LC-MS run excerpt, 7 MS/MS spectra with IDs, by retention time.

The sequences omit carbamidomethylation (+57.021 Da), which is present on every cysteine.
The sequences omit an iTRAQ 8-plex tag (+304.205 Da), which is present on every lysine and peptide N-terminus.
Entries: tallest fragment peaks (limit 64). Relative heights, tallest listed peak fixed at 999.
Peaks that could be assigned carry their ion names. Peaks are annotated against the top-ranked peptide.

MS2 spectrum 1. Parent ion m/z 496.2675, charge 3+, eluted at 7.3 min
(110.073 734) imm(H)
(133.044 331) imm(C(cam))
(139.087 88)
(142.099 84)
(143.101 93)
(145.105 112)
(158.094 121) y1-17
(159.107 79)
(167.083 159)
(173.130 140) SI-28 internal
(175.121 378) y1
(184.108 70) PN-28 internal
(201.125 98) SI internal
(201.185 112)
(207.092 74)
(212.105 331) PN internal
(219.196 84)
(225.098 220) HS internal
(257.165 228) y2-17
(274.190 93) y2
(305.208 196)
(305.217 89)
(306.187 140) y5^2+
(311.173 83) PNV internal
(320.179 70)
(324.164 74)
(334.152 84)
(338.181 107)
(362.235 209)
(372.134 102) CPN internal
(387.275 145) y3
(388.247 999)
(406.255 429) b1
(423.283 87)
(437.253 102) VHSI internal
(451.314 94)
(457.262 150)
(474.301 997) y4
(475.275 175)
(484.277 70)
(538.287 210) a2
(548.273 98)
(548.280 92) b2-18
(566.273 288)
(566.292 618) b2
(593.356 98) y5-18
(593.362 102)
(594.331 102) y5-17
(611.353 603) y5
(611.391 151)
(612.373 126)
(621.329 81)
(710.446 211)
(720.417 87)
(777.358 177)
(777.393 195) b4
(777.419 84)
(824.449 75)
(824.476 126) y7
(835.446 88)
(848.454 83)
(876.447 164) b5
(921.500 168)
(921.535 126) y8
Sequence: TCPNVHSIVR
Estimated confidence: high, 99%
Mass error: -14.9 ppm
Bonds covered: 9 of 9

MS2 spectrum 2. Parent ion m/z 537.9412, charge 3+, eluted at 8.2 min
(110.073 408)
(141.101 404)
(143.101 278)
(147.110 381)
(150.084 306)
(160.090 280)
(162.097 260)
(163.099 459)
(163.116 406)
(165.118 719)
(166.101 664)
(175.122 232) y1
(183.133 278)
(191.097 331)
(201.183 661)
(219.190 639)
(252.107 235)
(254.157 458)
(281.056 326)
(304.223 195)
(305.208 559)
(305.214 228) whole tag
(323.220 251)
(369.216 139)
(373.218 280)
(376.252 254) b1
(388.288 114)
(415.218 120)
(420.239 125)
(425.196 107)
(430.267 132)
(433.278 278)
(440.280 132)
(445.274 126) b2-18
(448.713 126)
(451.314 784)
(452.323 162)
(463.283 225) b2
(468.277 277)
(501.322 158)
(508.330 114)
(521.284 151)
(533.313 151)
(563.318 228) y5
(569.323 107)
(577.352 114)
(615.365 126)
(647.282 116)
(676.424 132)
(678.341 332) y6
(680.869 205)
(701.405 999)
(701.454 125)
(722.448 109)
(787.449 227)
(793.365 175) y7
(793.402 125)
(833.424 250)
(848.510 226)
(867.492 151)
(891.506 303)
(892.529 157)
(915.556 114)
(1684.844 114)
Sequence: ASIDQDDSTLSR
Estimated confidence: fairly high, 90%
Mass error: -2.3 ppm
Bonds covered: 6 of 11

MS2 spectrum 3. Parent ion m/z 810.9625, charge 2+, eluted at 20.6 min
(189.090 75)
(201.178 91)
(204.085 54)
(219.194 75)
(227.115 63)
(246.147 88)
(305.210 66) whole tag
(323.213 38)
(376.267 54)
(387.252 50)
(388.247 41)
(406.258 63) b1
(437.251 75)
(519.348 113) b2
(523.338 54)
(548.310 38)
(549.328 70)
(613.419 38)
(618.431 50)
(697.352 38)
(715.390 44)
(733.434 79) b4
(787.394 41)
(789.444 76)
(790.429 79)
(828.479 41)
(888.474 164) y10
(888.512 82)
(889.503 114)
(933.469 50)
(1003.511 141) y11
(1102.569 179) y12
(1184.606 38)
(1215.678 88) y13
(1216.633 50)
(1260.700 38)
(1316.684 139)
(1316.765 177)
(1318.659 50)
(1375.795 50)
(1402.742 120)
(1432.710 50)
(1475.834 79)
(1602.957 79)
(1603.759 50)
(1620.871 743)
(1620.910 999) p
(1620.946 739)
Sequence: TLVDVGGGTGTALR
Estimated confidence: fairly high, 90%
Mass error: -2.8 ppm
Bonds covered: 4 of 13

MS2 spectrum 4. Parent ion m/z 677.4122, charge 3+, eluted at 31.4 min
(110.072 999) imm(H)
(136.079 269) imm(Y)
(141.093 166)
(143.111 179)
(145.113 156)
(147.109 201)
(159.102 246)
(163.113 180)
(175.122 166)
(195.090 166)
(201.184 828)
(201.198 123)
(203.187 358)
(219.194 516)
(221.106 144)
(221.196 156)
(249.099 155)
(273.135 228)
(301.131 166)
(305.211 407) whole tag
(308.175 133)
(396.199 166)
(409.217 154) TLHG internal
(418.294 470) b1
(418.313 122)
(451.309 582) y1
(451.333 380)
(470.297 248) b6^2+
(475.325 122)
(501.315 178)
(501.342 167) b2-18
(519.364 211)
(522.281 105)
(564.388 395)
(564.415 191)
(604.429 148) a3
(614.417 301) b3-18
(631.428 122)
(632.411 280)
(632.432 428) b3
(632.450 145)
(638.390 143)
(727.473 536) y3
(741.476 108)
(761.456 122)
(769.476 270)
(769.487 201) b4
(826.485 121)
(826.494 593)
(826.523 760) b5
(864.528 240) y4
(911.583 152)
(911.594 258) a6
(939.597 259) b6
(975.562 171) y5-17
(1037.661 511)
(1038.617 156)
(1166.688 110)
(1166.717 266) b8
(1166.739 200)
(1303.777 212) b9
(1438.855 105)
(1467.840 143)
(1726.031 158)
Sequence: LTLHGLVQHYIK
Estimated confidence: high, 99%
Mass error: -7.4 ppm
Bonds covered: 8 of 11

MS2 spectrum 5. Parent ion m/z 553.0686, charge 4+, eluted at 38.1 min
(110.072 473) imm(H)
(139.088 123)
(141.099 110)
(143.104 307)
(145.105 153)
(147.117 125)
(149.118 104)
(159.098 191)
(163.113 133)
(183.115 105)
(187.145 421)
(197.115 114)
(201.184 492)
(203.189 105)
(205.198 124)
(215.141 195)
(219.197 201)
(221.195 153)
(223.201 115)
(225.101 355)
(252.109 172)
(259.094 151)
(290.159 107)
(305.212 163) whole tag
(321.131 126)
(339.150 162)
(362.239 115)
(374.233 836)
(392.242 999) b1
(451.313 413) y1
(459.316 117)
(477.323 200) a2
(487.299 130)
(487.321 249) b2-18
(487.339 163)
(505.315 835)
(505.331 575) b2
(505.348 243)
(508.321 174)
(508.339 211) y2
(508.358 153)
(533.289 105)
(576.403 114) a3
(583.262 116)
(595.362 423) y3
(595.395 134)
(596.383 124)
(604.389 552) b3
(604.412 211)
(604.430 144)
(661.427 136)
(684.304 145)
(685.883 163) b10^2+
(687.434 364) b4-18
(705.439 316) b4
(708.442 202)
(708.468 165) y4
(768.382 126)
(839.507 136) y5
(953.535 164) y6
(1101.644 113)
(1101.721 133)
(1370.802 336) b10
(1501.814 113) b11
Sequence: SLVTLTLSHNMLSGK
Estimated confidence: high, 99%
Mass error: -13.9 ppm
Bonds covered: 10 of 14

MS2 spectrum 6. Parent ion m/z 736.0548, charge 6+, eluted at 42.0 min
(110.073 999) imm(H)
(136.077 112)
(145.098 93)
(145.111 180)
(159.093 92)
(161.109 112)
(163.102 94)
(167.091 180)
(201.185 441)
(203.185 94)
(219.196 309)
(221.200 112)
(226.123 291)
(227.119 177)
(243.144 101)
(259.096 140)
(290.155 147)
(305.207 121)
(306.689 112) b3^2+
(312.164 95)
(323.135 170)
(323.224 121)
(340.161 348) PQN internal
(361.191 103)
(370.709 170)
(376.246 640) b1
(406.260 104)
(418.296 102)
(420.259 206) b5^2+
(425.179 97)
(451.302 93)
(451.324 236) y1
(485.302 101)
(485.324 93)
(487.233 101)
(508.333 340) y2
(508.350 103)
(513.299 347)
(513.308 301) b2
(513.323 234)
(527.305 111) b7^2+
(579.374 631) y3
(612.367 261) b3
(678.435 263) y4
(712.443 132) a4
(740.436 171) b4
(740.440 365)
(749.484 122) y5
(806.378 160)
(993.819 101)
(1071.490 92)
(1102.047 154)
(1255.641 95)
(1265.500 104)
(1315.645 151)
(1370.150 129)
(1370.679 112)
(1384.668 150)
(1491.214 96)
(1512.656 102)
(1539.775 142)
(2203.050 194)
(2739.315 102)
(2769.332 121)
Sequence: AHVQVVDSNGDRVFDEELQEGHVLVVPQNFAVAGK
Estimated confidence: fairly high, 90%
Mass error: -7.5 ppm
Bonds covered: 11 of 34

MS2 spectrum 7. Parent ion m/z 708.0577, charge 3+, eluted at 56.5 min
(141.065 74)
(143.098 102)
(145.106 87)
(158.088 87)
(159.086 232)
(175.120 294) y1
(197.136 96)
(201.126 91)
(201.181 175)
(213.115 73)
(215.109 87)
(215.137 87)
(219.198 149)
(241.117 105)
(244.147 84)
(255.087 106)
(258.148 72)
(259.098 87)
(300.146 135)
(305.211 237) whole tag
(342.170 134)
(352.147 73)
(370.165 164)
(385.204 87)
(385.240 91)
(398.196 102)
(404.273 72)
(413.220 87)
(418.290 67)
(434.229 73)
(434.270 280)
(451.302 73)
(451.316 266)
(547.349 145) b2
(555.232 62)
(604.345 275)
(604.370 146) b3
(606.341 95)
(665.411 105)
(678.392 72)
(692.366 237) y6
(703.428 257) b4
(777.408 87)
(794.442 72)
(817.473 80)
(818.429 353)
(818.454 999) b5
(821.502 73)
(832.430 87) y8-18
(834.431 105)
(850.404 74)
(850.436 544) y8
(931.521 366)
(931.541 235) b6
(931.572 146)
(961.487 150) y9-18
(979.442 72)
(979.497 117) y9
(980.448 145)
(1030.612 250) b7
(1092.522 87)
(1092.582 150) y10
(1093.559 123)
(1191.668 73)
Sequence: ELGVDLVIEGTGVFVDR
Estimated confidence: high, 99%
Mass error: -5.3 ppm
Bonds covered: 10 of 16

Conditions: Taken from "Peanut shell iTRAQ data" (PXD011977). Species sampled: Arachis hypogaea. Sample conditions: run type: fraction series; material: shell; extract: high-pH reversed-phase peptide fraction; itraq channels: mixed treatment conditions. Protease for the digest: trypsin. Instrument of acquisition: TripleTOF 5600.